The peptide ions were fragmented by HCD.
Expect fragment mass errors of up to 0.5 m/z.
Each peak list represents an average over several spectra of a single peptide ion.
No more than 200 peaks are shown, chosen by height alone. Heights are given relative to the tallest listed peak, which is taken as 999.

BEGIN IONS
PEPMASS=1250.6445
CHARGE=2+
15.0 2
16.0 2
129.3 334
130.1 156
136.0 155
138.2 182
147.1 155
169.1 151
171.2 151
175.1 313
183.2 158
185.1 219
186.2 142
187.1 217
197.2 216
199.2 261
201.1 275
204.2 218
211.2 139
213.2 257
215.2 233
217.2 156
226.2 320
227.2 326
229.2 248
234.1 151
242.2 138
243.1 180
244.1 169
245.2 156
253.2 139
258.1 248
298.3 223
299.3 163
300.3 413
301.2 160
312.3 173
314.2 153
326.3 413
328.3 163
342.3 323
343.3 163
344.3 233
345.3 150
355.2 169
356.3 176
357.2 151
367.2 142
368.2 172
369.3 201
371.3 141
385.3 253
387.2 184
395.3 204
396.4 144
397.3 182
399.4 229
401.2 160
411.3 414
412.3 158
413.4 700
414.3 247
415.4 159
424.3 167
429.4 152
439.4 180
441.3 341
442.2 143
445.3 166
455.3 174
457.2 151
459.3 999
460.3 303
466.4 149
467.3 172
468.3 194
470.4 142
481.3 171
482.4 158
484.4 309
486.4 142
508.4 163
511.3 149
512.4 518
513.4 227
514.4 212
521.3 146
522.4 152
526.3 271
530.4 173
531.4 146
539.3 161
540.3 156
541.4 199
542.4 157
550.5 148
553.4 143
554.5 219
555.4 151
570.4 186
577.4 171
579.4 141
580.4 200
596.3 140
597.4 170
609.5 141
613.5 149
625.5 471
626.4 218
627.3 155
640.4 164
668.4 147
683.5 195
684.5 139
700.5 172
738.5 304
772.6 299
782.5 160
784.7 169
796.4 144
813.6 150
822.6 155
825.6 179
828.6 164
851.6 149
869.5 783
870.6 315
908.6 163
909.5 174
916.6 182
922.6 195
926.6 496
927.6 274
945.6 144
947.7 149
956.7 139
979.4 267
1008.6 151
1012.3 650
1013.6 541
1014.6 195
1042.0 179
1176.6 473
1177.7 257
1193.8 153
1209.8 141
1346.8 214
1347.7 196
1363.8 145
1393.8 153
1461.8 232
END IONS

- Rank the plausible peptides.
  #1 ADLLVLLSDVDGLYSGPPSEPQSK	near certain

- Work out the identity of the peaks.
  147.1 [y1 +K] | 234.1 [y2 +S] | 459.3 [y4 +PQ] | 869.5 [y8] | 926.6 [y9 +G] | 1013.6 [y10 +S] | 1176.6 [y11 +Y] | 1346.8 [y13 +GL] | 1461.8 [y14 +D] | 187.1 [b2 +AD] | 300.3 [b3 +L] | 413.4 [b4 +L] | 512.4 [b5 +V] | 625.5 [b6 +L] | 738.5 [b7 +L] | 825.6 [b8 +S] | 217.2 [y2-NH3] | 344.3 [y3-H2O] | 570.4 [y5-H2O] | 909.5 [y9-NH3] | 169.1 [b2-H2O] | 395.3 [b4-H2O] | 922.6 [b9-H2O] | 385.3 [a4] | 484.4 [a5] | 414.3 [b4 isotope] | 460.3 [y4 isotope] | 513.4 [b5 isotope] | 626.4 [b6 isotope] | 870.6 [y8 isotope] | 927.6 [y9 isotope] | 1014.6 [y10 isotope] | 1177.7 [y11 isotope] | 1347.7 [y13 isotope]

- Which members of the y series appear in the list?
  y1, y2, y4, y8, y9, y10, y11, y13 and y14.

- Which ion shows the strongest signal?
  m/z 459.3 represents y4, namely the last 4 residues (PQSK), charge 1+.